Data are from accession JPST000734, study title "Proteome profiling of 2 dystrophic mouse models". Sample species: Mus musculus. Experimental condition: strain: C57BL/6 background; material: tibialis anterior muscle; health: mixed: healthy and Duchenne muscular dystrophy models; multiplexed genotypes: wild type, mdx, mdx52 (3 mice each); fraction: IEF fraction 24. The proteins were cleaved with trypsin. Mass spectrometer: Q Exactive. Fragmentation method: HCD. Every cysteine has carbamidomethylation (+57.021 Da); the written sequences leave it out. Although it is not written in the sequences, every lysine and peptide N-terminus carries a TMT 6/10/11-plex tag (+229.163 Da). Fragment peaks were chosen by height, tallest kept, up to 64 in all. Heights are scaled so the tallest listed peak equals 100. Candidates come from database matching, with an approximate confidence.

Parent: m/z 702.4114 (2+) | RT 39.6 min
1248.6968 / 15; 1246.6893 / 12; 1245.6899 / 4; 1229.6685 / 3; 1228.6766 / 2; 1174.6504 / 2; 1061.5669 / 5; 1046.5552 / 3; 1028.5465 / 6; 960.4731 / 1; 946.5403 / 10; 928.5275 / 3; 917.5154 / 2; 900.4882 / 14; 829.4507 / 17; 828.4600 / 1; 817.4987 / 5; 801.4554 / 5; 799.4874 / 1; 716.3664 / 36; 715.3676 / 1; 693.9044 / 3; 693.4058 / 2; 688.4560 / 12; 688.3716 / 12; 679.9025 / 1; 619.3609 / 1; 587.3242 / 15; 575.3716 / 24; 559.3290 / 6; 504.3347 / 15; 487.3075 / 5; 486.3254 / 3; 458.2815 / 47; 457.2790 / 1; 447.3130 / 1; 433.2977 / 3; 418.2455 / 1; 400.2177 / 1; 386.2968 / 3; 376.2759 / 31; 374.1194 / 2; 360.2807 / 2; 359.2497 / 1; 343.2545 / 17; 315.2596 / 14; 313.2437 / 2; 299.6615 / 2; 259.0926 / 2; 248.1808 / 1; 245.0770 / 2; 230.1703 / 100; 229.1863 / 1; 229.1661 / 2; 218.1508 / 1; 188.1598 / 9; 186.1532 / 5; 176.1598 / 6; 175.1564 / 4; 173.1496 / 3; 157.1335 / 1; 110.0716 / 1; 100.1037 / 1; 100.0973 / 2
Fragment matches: 230.1703 [whole tag]; 245.0770 [internal DE]; 259.0926 [internal EE]; 315.2596 [a1]; 343.2545 [b1]; 359.2497 [y1-NH3]; 374.1194 [internal DEE]; 376.2759 [y1]; 458.2815 [b2]; 486.3254 [y2-H2O]; 487.3075 [y2-NH3]; 504.3347 [y2]; 559.3290 [a3]; 575.3716 [y3]; 587.3242 [b3]; 688.3716 [a4]; 688.4560 [y4]; 693.4058 [precursor-H2O²⁺]; 693.9044 [precursor-NH3²⁺]; 716.3664 [b4]; 799.4874 [y5-H2O]; 801.4554 [a5]; 817.4987 [y5]; 829.4507 [b5]; 900.4882 [b6]; 928.5275 [y6-H2O]; 946.5403 [y6]; 1028.5465 [b7]; 1061.5669 [y7]
First choice: LDEEIAQK
Certainty: 99%
PTMs: only the fixed ones
Molecular formula: C56[13C]8H108N12[15N]2O20
Theoretical neutral mass: 1402.8073 Da
Source protein: Myosin-11 (Myh11, O08638)
Residues: 1099-1106
Taxon: Mus musculus
Residues whose order the peaks leave open: none